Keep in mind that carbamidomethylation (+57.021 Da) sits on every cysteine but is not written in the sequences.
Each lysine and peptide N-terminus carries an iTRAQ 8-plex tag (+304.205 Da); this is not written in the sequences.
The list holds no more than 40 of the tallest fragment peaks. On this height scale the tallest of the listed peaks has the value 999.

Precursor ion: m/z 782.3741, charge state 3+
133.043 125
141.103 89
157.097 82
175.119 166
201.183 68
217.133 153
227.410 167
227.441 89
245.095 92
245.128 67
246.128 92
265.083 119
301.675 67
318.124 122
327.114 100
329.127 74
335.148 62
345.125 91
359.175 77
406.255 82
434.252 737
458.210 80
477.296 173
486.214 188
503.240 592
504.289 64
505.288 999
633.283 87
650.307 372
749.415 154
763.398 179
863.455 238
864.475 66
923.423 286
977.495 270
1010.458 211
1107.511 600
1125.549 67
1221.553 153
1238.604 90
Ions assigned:
175.119  y1
335.148  y2
503.240  y4
650.307  y5
763.398  y6
923.423  y7
1010.458  y8
1107.511  y9
1221.553  y10
434.252  b1
505.288  b2
749.415  b4
863.455  b5
977.495  b6
1238.604  b8
318.124  y2-NH3
486.214  y4-NH3
633.283  y5-NH3
406.255  a1
477.296  a2
217.133  int PF-CO
245.128  int PF
327.114  int PSC-H2O
329.127  int PAC
345.125  int PSC
458.210  int PSCL
133.043  imm(C(cam))
Candidate: EAPFNNFNPSCLFPACR, confident, 99%
Calculated monoisotopic mass: 2344.1036 Da
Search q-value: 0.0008
From protein: Carbonic anhydrase (CA3, A0A452ECP7)
Protein positions: 172-188
Protein's organism: Capra hircus
Stretches of unproven order: P3-F4, P14-A15

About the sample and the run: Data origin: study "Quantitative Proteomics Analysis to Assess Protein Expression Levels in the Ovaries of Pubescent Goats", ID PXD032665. This one is from Capra hircus. The sample: strain: Anhui white goat; material: ovary; itraq mix: prepubertal and pubertal ovaries. Cleavage enzyme: trypsin. Instrument = Q Exactive HF.